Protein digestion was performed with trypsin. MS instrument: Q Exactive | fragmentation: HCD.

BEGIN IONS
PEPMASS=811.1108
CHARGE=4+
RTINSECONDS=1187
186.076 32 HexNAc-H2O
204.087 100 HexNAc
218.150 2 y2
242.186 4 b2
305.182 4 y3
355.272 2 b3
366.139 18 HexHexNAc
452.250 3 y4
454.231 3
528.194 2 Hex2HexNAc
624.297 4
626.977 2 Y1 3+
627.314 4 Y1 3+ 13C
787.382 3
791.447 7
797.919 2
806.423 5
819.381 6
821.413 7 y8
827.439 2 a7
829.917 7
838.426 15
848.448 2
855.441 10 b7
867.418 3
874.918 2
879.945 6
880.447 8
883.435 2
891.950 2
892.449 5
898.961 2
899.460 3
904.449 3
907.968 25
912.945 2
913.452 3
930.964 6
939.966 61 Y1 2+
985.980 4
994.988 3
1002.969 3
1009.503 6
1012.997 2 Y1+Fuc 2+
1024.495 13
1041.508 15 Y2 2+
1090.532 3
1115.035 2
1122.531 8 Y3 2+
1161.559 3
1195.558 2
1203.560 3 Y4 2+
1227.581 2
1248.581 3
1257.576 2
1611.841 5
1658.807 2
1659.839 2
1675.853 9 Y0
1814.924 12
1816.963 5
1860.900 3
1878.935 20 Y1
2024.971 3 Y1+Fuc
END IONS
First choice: IKIM(ox)ESHPN(HexNAc3Hex5Fuc1)GTFSAK - 0.90
Chemical formula: C133H217N23O67S; Theoretical neutral mass: 3240.4001 Da; Error: +4.3 ppm; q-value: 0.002; Precursor neutral mass: 3240.414 Da